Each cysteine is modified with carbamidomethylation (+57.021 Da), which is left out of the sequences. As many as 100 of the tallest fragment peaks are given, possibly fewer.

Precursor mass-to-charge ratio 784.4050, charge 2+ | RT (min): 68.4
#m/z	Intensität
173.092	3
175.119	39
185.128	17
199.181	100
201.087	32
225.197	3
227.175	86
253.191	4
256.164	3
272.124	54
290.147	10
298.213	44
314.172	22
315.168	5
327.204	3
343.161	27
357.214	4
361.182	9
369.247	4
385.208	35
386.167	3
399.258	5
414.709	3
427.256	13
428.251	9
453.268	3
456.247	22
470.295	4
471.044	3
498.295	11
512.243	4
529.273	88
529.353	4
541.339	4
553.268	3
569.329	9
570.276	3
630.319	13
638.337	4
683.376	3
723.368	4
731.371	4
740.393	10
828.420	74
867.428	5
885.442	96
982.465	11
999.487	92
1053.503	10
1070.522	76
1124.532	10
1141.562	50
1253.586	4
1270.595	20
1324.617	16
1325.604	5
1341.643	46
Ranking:
1. IIAEAANGPTTPAADR [0.99]
Mods: none
Theoretical neutral mass: 1566.8002 Da
Precursor error: -3.0 ppm
Cleavages seen: 13 of 15
From protein: Glutamate dehydrogenase (gdh-1, Q23621)
Organism: Caenorhabditis elegans
Neutral mass: 1566.795 Da
Order not shown by the fragments: P12-A13
Fragment ions: 173.092 int. AE-28, 175.119 y1, 185.128 int. IA, 199.181 a2, 201.087 int. AE, 227.175 b2, 272.124 int. AEA, 290.147 y2, 298.213 b3, 314.172 int. IAE, 343.161 int. AEAA, 361.182 y3, 385.208 int. IAEA, 386.167 int. EAAN, 399.258 a4, 414.709 y8^2, 427.256 b4, 470.295 a5, 498.295 b5, 512.243 y5-17, 529.273 y5, 541.339 a6, 569.329 b6, 630.319 y6, 683.376 b7, 723.368 b8-17, 731.371 y7, 740.393 b8, 828.420 y8, 867.428 y9-18, 885.442 y9, 982.465 y10-17, 999.487 y10, 1053.503 y11-17, 1070.522 y11, 1124.532 y12-17, 1141.562 y12, 1253.586 y13-17, 1270.595 y13, 1324.617 y14-17, 1341.643 y14

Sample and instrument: The biological material was derived from Caenorhabditis elegans. Conditions of this sample: material: whole animals, neuronal proteins labelled by TurboID; genotype: pkc-1(nj3) loss of function; pan-neuronal TurboID; time: young adult; extract: streptavidin-enriched proteins, total peptides. The proteins underwent trypsin digestion. Fragment spectra were generated by HCD and measured on Q Exactive HF.